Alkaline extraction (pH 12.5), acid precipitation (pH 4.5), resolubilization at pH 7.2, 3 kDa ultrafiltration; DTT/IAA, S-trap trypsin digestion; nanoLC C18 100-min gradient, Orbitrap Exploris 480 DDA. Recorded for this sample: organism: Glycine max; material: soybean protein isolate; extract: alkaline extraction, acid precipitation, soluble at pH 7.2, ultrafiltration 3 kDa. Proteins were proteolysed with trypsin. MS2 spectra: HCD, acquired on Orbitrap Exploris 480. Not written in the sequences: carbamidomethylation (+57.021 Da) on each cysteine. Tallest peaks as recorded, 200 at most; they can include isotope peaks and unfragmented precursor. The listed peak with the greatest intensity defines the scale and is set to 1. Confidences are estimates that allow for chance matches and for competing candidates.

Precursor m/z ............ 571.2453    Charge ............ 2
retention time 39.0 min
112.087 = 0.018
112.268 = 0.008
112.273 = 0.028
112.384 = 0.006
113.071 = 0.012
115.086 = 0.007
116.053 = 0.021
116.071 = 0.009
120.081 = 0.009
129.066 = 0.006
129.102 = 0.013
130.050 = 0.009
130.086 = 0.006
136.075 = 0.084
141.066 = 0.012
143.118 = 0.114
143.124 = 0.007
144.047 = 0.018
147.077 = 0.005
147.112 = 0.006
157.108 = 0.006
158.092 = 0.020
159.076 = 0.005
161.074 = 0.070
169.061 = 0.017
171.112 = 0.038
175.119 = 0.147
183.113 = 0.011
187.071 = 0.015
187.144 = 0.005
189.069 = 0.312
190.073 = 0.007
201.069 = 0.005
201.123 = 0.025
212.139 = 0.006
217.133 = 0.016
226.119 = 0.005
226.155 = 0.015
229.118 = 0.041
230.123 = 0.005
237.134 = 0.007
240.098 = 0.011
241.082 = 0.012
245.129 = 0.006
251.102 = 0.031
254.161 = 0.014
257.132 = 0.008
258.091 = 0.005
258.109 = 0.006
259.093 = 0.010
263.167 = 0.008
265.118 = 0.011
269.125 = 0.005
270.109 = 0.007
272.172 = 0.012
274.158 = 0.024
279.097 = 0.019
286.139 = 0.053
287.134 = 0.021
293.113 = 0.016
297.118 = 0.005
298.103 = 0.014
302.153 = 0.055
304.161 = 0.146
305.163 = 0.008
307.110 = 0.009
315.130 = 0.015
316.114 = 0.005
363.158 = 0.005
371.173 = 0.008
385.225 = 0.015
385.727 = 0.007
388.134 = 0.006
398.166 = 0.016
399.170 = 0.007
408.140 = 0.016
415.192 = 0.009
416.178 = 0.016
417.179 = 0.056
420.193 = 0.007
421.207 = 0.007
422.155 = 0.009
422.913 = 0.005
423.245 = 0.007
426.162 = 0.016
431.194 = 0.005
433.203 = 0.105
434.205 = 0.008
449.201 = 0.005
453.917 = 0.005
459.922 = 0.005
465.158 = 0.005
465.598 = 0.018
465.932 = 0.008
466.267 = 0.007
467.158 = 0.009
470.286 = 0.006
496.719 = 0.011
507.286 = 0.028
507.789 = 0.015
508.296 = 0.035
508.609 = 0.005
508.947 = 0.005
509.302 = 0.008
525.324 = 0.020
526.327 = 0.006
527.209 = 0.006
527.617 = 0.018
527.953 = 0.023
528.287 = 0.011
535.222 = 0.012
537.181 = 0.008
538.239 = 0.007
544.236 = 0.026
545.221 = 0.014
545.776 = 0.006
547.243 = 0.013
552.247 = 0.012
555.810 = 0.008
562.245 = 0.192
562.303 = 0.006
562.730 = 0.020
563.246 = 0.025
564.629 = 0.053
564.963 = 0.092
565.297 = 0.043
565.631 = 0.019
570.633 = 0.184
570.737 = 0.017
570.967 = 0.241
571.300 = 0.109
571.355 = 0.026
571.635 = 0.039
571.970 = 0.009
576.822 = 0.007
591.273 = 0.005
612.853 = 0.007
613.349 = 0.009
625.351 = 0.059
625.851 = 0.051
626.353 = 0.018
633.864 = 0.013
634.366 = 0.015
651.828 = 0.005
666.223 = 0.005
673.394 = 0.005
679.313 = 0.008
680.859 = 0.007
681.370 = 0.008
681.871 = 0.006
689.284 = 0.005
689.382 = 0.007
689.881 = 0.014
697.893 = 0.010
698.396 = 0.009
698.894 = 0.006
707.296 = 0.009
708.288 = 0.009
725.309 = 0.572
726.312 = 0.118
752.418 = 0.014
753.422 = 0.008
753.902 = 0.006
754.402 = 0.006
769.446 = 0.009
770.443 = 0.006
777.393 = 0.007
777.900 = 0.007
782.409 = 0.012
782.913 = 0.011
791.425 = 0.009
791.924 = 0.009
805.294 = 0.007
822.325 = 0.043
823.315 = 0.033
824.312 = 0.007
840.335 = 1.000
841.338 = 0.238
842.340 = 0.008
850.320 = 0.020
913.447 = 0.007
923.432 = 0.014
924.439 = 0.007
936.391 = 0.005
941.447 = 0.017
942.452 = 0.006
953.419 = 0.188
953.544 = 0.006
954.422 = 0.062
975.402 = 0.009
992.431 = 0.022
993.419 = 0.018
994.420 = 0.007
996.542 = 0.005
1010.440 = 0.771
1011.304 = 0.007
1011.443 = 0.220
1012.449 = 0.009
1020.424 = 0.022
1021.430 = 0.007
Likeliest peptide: MGIDYEEER
Reliability: 99%
Mass error: +0.3 ppm
Bond coverage: 8 of 8
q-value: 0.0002
Neutral mass: 1140.476 Da
Order not shown by the fragments: none
Ion assignments:
  175.119 y1 +R
  304.161 y2 +E
  433.203 y3 +E
  562.245 y4 +E
  725.309 y5 +Y
  363.158 y5++
  840.335 y6 +D
  953.419 y7 +I
  1010.440 y8 +G
  189.069 b2 +MG
  302.153 b3 +I
  417.179 b4 +D
  157.108 y1-H2O
  158.092 y1-NH3
  287.134 y2-NH3
  415.192 y3-H2O
  416.178 y3-NH3
  544.236 y4-H2O
  545.221 y4-NH3
  707.296 y5-H2O
  708.288 y5-NH3
  822.325 y6-H2O
  823.315 y6-NH3
  936.391 y7-NH3
  992.431 y8-H2O
  993.419 y8-NH3
  496.719 y8-H2O++
  161.074 a2
  274.158 a3
  562.730 precursor-NH3++
  143.118 int GI-CO
  171.112 int GI
  201.123 int ID-CO
  229.118 int ID
  241.082 int EE-H2O
  251.102 int DY-CO
  259.093 int EE
  265.118 int YE-CO
  279.097 int DY
  286.139 int GID
  293.113 int YE
  388.134 int EEE
  408.140 int DYE
  422.155 int YEE
  449.201 int GIDY
  537.181 int DYEE
  112.087 immonium R-NH3
  136.075 immonium Y
  190.073 b2 M+1
  230.123 int ID M+1
  305.163 y2 M+1
  434.205 y3 M+1
  563.246 y4 M+1
  726.312 y5 M+1
  824.312 y6-NH3 M+1
  841.338 y6 M+1
  842.340 y6 M+2
  954.422 y7 M+1
  994.420 y8-NH3 M+1
  1011.443 y8 M+1
  1012.449 y8 M+2